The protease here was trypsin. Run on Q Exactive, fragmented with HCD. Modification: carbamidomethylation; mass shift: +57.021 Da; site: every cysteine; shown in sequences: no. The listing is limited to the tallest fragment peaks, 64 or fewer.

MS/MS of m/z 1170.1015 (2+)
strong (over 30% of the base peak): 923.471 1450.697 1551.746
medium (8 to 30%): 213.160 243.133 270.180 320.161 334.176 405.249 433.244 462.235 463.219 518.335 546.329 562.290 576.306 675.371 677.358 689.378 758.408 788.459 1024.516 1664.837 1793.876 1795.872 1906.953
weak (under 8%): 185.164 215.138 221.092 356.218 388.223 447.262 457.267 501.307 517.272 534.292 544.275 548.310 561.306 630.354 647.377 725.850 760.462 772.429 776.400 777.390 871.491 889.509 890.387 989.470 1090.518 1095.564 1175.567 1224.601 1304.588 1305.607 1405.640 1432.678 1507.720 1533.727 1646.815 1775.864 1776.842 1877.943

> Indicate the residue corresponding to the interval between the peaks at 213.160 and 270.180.
The interval measures 57.020 and matches glycine (G), residue mass 57.021.

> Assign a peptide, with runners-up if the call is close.
LVGYIEITPEEATPHQVWEK
Conf.: 99%

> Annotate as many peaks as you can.
1450.697 [y12]; 1551.746 [y13]; 923.471 [y7]; 1793.876 [y15]; 405.249 [a4]; 433.244 [b4]; 1664.837 [y14]; 675.371 [b6]; 270.180 [b3]; 462.235 [y3]; 463.219 [internal GYIE]; 788.459 [b7]; 334.176 [internal GYI]; 1906.953 [y16]; 518.335 [a5]; 213.160 [b2]; 1024.516 [y8]; 546.329 [b5]; 243.133 [internal IE]; 320.161 [internal VGY]; 185.164 [a2]; 1095.564 [y9]; 561.306 [y4]; 647.377 [a6]; 1432.678 [y12-H2O]; 1776.842 [y15-NH3]; 1775.864 [y15-H2O]; 1224.601 [y10]; 221.092 [internal GY]; 760.462 [a7]; 871.491 [b8-H2O]; 889.509 [b8]; 356.218 [internal IEI]; 544.275 [y4-NH3]; 725.850 [y12 2+]; 1646.815 [y14-H2O]; 215.138 [internal IT]; 1533.727 [y13-H2O]; 1877.943 [b17]; 457.267 [internal IEIT]

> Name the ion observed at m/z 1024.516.
The signal at m/z 1024.516 is annotated y8: the last 8 residues (TPHQVWEK), charge 1+.